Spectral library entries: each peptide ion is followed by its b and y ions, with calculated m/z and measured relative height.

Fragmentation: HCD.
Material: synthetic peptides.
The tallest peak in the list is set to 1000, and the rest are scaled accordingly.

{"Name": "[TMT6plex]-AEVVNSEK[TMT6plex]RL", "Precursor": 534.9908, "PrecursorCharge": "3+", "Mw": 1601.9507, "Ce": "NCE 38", "mass_to_charge": [132.102, 288.203, 301.207, 323.234, 387.755, 430.250, 488.293, 537.827, 587.361, 628.387, 651.883, 658.385, 742.430, 829.462, 861.536, 975.578, 1074.647], "abundance": [73, 73, 218, 1000, 55, 727, 36, 109, 345, 473, 291, 273, 164, 73, 36, 91, 55], "label": ["y1", "y2", "b1", "y3^2", "y4^2", "b2", "y6^2", "y7^2", "y8^2", "b4", "y9^2", "b8^2", "b5", "b6", "y5", "y6", "y7"]}

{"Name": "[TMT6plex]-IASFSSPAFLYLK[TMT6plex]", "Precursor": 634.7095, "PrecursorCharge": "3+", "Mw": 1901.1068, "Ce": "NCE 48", "mass_to_charge": [343.254, 376.276, 414.291, 489.360, 501.323, 648.392, 652.423, 735.424, 822.456, 912.576, 990.546], "abundance": [420, 1000, 300, 600, 490, 250, 490, 310, 340, 70, 200], "label": ["b1", "y1", "b2", "y2", "b3", "b4", "y3", "b5", "b6", "y5", "b8"]}

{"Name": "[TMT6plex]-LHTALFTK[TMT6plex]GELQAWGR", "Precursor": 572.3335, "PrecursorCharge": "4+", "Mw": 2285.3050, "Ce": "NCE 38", "mass_to_charge": [175.119, 232.140, 240.660, 291.184, 326.703, 343.254, 383.245, 418.220, 476.631, 480.313, 489.257, 557.340, 581.361, 617.315, 637.364, 652.398, 687.888, 714.442, 730.399, 761.422, 765.482, 778.964, 817.964, 853.483, 916.464], "abundance": [253, 108, 554, 964, 892, 494, 241, 193, 48, 566, 398, 36, 181, 265, 470, 337, 783, 133, 277, 1000, 169, 145, 470, 229, 169], "label": ["y1", "y2", "b2^2", "b3^2", "b4^2", "b1", "b5^2", "y3", "b9^3", "b2", "y4", "b11^3", "b3", "y5", "y9^2", "b4", "y10^2", "b9^2", "y6", "y11^2", "b5", "b10^2", "y12^2", "y13^2", "y8"]}

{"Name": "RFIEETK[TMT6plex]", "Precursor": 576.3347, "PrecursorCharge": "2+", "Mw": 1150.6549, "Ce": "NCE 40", "mass_to_charge": [304.177, 376.276, 417.261, 477.323, 546.303, 606.366, 675.346, 735.409, 776.394, 848.493, 995.561], "abundance": [90, 400, 40, 330, 230, 310, 190, 380, 70, 230, 1000], "label": ["b2", "y1", "b3", "y2", "b4", "y3", "b5", "y4", "b6", "y5", "y6"]}